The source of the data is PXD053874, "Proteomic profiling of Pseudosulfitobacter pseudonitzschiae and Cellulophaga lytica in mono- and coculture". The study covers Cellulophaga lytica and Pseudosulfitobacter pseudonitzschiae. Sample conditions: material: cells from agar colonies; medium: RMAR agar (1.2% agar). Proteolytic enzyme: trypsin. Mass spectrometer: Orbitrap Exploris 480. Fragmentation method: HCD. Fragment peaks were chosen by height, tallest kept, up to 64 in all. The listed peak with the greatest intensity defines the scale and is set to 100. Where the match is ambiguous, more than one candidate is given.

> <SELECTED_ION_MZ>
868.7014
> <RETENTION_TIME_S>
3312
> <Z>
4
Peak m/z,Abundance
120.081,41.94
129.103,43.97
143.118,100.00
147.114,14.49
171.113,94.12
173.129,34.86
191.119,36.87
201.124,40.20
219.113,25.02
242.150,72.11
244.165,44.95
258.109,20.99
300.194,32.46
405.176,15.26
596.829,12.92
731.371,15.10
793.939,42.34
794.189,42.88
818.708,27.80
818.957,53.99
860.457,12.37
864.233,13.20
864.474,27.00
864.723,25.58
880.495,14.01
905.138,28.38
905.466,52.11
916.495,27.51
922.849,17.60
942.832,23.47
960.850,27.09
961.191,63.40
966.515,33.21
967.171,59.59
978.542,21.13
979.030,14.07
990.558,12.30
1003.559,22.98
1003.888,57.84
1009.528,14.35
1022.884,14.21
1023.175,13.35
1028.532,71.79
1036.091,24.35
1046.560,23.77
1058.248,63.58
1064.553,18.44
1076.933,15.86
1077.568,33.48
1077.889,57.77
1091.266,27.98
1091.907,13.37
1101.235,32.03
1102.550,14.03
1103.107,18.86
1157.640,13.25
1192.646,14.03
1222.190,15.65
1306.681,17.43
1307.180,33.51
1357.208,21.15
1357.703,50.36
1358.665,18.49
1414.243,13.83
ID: AVAFGEALTDEYLHYMIQVKKNAAAMAAAFVK
Est. probability: 0.90
Close rivals: n/a
Mass error: +1.0 ppm; Share of listed intensity explained: 45%; Cleavages seen: 13 of 31; Residues the ladder does not order: A1-V2, D10-Y12, H14-K20, N22-V31
Marked peaks:
imm(F)	120.081
y1-H2O	129.103
a2	143.118
y1	147.114
b2	171.113
b3	242.150
int GEA	258.109
int AFGE	405.176
y12^2	596.829
b9	860.457
y24^3	905.138
y24^3 isotope	905.466
y25^3	942.832
y26^3	966.515
y27^3	1009.528
y28^3	1028.532
y19^2	1046.560
y11	1064.553
y29^3	1077.568
y30^3	1101.235
y20^2	1103.107
y12	1192.646
y23^2	1306.681
y23^2 isotope	1307.180
y24^2	1357.208
y24^2 isotope	1357.703